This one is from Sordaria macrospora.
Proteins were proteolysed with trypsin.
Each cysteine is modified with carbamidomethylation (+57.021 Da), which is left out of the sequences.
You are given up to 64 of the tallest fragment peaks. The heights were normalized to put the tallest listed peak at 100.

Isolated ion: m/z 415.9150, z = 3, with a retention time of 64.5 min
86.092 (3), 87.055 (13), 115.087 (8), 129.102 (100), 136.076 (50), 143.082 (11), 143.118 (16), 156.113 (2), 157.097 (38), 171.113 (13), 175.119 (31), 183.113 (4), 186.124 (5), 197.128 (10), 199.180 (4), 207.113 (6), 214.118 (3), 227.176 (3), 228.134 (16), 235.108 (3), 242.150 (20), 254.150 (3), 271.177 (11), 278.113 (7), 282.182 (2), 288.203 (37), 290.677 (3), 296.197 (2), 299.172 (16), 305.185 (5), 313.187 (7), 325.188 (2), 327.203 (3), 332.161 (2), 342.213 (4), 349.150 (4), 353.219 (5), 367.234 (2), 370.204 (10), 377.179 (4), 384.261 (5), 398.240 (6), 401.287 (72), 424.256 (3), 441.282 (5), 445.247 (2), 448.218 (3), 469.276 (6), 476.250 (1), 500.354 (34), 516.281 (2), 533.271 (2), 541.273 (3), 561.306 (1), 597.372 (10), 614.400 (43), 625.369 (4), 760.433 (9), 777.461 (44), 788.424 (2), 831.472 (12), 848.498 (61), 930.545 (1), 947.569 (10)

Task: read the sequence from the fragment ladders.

The precursor, m/z 415.9150 with charge state 3+, has neutral mass 1244.723 Da.

y ions in order from the C-terminus, measured from water plus a proton (19.018):
y1 175.119: +156.101 = R
y2 288.203: +113.084 = L/I
y3 401.287: +113.084 = L/I
y4 500.354: +99.067 = V
y5 614.400: +114.046 = N
y6 777.461: +163.061 = Y
y7 848.498: +71.037 = A
y8 947.569: +99.071 = V
Subtracting the last y ion from MH+: 298.16 = an unread stretch

b-ion ladder, read starting at the N-terminus, from a single proton (1.007):
b 157.097: +156.090 = possibly R, or G + V
b 228.134: +71.037 = A
b 299.172: +71.038 = A
b 398.240: +99.068 = V
b 469.276: +71.036 = A

Putting the steps together: {156.090}AAVAYNVLLR. This is not a full sequence. L is written for L/I.

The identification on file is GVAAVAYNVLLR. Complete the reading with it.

Gap 156.090 -> GV (156.090)
Whole peptide: calculated 1244.724 Da, measured 1244.723.

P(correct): 99%
Peak annotations:
- 175.119: y1
- 288.203: y2
- 401.287: y3
- 500.354: y4
- 614.400: y5
- 777.461: y6
- 848.498: y7
- 947.569: y8
- 157.097: b2
- 228.134: b3
- 299.172: b4
- 398.240: b5
- 469.276: b6
- 271.177: y2-NH3
- 384.261: y3-NH3
- 597.372: y5-NH3
- 760.433: y6-NH3
- 831.472: y7-NH3
- 930.545: y8-NH3
- 129.102: a2
- 441.282: a6
- 115.087: int. AA-CO
- 143.082: int. AA
- 143.118: int. VA-CO
- 171.113: int. VA
- 186.124: int. NV-CO
- 199.180: int. LL-CO
- 207.113: int. AY-CO
- 214.118: int. NV
- 227.176: int. LL
- 235.108: int. AY
- 242.150: int. VAA
- 278.113: int. YN
- 313.187: int. AAVA
- 327.203: int. NVL
- 349.150: int. AYN
- 377.179: int. YNV
- 448.218: int. VAYN
- 87.055: imm(N)
- 136.076: imm(Y)